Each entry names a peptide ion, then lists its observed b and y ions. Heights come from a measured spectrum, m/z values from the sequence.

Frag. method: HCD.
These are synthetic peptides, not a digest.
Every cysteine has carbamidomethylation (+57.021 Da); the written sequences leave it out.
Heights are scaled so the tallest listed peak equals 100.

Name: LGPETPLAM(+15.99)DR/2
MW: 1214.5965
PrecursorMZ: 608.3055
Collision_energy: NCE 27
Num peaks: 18
171.113 2 b2
175.119 3 y1
268.166 2 b3
290.146 1 y2
359.681 4 y6++
397.208 7 b4
410.205 5 y7++
437.181 3 y3
498.256 9 b5
508.218 6 y4
523.253 99 y9++
551.763 24 y10++
621.302 3 y5
718.355 100 y6
819.403 32 y7
948.445 8 y8
1045.498 3 y9
1102.520 4 y10

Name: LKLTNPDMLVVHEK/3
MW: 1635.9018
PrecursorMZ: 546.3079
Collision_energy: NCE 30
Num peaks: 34
147.113 10 y1
207.111 2 y3++
242.186 24 b2
256.645 3 y4++
276.155 14 y2
306.179 11 y5++
334.211 5 b6++
355.270 11 b3
362.721 11 y6++
391.724 25 b7++
413.214 52 y3
428.241 8 y7++
456.318 7 b4
485.755 2 y8++
512.283 77 y4
513.786 2 b9++
534.281 51 y9++
570.361 31 b5
591.303 21 y10++
611.351 100 y5
641.827 8 y11++
681.384 3 b12++
698.369 19 y12++
724.435 57 y6
762.416 14 y13++
782.441 43 b7
855.476 37 y7
913.481 32 b8
970.503 11 y8
1026.565 12 b9
1067.555 30 y9
1125.634 3 b10
1181.598 5 y10
1282.646 2 y11

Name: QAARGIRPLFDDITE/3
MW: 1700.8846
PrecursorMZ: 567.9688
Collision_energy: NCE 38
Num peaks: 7
148.060 21 y1
249.108 12 y2
377.228 2 b7++
555.830 1 b10++
613.344 13 b11++
670.857 100 b12++
727.399 4 b13++

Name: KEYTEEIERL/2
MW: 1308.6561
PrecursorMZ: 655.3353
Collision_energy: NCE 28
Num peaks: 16
258.145 15 b2
288.203 11 y2
417.246 8 y3
421.208 15 b3
522.256 4 b4
530.330 13 y4
589.788 17 b9++
651.298 5 b5
659.372 22 y5
780.341 5 b6
788.415 26 y6
889.463 48 y7
893.425 4 b7
1022.468 4 b8
1052.526 100 y8
1181.568 64 y9

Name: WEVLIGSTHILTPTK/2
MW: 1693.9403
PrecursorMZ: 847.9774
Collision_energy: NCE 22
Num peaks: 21
316.129 23 b2
345.213 48 y3
415.198 34 b3
446.261 28 y4
528.282 34 b4
559.345 12 y5
640.882 12 y12++
641.366 36 b5
672.429 3 y6
690.417 48 y13++
698.387 2 b6
754.938 8 y14++
809.488 9 y7
910.536 7 y8
997.568 15 y9
1054.589 100 y10
1167.673 33 y11
1249.694 18 b11
1280.757 16 y12
1350.742 24 b12
1379.826 11 y13